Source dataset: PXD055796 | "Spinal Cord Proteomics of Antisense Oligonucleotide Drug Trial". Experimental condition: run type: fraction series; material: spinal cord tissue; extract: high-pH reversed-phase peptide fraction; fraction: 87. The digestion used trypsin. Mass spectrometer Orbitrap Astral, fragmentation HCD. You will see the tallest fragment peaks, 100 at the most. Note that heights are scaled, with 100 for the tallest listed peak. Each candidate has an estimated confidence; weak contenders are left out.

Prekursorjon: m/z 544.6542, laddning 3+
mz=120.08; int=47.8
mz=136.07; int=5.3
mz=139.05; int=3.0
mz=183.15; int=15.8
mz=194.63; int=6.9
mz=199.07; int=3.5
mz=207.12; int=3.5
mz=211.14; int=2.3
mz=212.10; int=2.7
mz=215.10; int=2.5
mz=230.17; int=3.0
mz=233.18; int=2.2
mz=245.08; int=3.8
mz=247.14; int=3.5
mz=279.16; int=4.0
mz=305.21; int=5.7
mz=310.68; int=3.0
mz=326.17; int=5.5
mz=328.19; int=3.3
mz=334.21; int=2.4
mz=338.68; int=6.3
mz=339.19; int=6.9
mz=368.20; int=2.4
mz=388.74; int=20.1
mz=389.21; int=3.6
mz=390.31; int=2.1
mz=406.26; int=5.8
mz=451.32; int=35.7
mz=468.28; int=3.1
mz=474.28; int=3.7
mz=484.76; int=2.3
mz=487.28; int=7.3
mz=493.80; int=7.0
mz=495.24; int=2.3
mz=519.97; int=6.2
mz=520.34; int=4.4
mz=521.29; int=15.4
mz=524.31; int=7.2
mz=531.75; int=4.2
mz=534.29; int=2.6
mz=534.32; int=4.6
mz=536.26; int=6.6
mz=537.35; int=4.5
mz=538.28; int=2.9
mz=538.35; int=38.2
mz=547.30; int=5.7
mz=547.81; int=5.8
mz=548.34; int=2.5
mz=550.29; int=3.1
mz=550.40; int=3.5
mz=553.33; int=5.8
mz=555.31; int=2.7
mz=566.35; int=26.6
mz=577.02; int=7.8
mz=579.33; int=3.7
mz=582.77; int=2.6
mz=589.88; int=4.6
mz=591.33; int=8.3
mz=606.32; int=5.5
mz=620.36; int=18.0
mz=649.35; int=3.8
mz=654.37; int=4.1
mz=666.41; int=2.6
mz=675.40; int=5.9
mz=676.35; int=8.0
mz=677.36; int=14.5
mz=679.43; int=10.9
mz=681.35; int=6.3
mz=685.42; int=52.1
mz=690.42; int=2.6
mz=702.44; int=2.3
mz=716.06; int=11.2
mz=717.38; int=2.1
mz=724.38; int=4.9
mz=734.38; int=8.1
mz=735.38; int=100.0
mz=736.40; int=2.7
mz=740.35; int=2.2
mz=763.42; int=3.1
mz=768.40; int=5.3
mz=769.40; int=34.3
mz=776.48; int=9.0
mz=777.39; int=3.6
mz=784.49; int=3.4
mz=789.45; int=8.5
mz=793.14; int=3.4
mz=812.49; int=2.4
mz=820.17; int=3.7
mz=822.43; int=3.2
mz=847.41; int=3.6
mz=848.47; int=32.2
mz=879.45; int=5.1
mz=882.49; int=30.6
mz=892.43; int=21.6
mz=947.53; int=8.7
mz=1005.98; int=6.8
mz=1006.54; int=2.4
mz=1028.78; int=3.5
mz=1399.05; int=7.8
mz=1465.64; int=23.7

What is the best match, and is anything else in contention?
(+304.21)-TDVDIVFSK(+304.21)
Match confidence: very high

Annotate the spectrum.
451.32,y1 +K(+304.21)
538.35,y2 +S
685.42,y3 +F
784.49,y4 +V
406.26,b1 +(+304.21)-T
521.29,b2 +D
620.36,b3 +V
735.38,b4 +D
848.47,b5 +I
947.53,b6 +V
520.34,y2-H2O
334.21,y3-H2O(2+)
717.38,b4-H2O
215.10,internal DV
247.14,internal VF
328.19,internal VDI
120.08,immonium F
305.21,whole tag

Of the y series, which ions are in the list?
y1, y2, y3 and y4.

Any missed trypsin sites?
It has none.

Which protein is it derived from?
Tubulin polymerization-promoting protein (TPPP, O94811), residues 94 to 102; the same sequence is also encoded elsewhere (other genes: 2).

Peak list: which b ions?
b1, b2, b3, b4, b5 and b6.